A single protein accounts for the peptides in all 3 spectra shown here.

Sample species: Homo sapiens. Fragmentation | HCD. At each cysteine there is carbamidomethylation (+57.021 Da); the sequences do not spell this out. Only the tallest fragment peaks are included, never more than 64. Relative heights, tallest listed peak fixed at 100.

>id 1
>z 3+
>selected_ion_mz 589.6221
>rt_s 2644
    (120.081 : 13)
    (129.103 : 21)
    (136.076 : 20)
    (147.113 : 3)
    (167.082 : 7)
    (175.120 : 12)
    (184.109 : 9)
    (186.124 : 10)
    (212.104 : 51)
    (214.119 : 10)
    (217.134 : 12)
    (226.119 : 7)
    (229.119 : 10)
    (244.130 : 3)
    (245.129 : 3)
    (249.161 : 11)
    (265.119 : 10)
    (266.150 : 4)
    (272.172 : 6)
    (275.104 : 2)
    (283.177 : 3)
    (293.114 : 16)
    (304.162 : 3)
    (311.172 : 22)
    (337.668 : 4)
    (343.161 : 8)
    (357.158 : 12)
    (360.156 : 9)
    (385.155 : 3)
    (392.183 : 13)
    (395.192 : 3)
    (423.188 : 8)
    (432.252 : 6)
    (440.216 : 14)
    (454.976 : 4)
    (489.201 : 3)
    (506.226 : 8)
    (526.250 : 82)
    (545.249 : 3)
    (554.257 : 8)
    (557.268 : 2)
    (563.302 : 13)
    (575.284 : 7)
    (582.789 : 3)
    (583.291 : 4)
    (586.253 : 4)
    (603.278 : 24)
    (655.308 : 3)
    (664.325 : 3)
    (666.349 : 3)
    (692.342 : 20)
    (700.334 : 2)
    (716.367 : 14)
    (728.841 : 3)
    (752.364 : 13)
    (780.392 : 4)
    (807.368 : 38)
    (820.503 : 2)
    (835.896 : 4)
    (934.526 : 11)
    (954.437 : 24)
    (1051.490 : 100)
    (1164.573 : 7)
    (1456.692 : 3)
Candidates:
* PNVEYIPFDEMKER: 99%
Fragment assignments: {"immonium F": 120.081, "immonium Y": 136.076, "y1": 175.120, "a2": 184.109, "internal NV-CO": 186.124, "b2": 212.104, "internal NV": 214.119, "internal PF-CO": 217.134, "internal VE": 229.119, "internal PF": 245.129, "internal EY-CO": 265.119, "internal EY-H2O": 275.104, "a3": 283.177, "internal EY": 293.114, "y2": 304.162, "b3": 311.172, "y5-H2O^2": 337.668, "internal NVE": 343.161, "internal PFD": 360.156, "internal VEY": 392.183, "b4-NH3": 423.188, "b4": 440.216, "internal PFDE": 489.201, "internal NVEY": 506.226, "y8^2": 526.250, "y13^3": 557.268, "y4": 563.302, "a5": 575.284, "y9^2": 582.789, "y9^2+i": 583.291, "b5-NH3": 586.253, "b5": 603.278, "y10^2": 664.325, "y5": 692.342, "b6": 716.367, "y11^2": 728.841, "y6": 807.368, "y7": 954.437, "y8": 1051.490, "y9": 1164.573, "y11": 1456.692}

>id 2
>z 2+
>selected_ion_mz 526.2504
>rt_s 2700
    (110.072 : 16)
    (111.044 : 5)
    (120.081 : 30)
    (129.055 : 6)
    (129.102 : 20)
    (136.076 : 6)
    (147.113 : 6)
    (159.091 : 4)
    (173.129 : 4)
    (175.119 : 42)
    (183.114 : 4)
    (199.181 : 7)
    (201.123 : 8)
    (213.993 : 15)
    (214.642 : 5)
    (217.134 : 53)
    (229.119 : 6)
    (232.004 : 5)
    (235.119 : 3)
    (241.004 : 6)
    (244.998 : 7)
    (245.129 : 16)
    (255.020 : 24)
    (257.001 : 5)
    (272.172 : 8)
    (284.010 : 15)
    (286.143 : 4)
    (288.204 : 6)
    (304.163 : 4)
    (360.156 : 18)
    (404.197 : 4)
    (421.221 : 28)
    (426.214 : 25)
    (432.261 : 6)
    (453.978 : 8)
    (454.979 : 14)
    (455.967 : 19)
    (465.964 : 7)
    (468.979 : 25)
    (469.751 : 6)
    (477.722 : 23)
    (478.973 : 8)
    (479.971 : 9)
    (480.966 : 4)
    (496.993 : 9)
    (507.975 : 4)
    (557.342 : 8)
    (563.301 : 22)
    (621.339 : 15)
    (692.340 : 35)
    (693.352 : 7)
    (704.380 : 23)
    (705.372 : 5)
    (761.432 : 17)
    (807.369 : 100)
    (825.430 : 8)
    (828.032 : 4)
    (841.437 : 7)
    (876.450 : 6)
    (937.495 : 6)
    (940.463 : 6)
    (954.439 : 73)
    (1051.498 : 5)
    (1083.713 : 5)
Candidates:
* PFDEMKER: 99%
Fragment assignments: {"immonium F": 120.081, "y1": 175.119, "a2": 217.134, "b2": 245.129, "y2": 304.163, "b3": 360.156, "y3": 432.261, "y7^2": 477.722, "y4": 563.301, "y5": 692.340, "y6": 807.369, "y7": 954.439, "precursor": 1051.498}

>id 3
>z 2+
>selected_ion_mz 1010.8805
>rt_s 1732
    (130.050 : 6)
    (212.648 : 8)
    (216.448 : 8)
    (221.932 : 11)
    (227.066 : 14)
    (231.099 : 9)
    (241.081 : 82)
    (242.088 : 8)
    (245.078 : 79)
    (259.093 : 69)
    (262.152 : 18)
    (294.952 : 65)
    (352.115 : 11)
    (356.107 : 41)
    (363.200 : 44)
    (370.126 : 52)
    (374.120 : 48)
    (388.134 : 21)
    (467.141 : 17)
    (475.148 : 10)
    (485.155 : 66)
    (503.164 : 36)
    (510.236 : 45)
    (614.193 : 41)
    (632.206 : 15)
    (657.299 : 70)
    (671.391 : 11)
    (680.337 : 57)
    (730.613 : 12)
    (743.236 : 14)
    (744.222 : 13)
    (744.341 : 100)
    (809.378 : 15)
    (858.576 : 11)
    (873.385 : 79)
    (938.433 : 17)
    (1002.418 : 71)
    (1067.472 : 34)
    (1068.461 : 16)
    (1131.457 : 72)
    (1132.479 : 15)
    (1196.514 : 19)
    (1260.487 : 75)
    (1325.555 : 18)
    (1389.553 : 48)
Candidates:
* EEEDEEEEEESFM[+15.9949]TSR: 99%
Fragment assignments: {"internal ED-H2O": 227.066, "a2": 231.099, "b2-H2O": 241.081, "internal ED": 245.078, "b2": 259.093, "y2": 262.152, "internal EED-H2O": 356.107, "y3": 363.200, "b3-H2O": 370.126, "internal EED": 374.120, "b3": 388.134, "b4-H2O": 485.155, "b4": 503.164, "y4": 510.236, "b5-H2O": 614.193, "b5": 632.206, "y5": 657.299, "y6-CH4SO": 680.337, "b6-H2O": 743.236, "y6": 744.341, "y7-CH4SO": 809.378, "y7": 873.385, "y8": 1002.418, "y9-CH4SO": 1067.472, "y9": 1131.457, "y10-CH4SO": 1196.514, "y11-CH4SO": 1325.555, "y11": 1389.553}

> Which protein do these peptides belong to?
Serine/threonine-protein phosphatase 4 regulatory subunit 2 (PPP4R2, Q9NY27).

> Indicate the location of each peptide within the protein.
PNVEYIPFDEMKER (73-86), PFDEMKER (79-86), EEEDEEEEEESFMTSR (301-316).

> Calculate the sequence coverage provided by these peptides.
Of the 417 residues in the protein, the peptides cover 30, or 7%.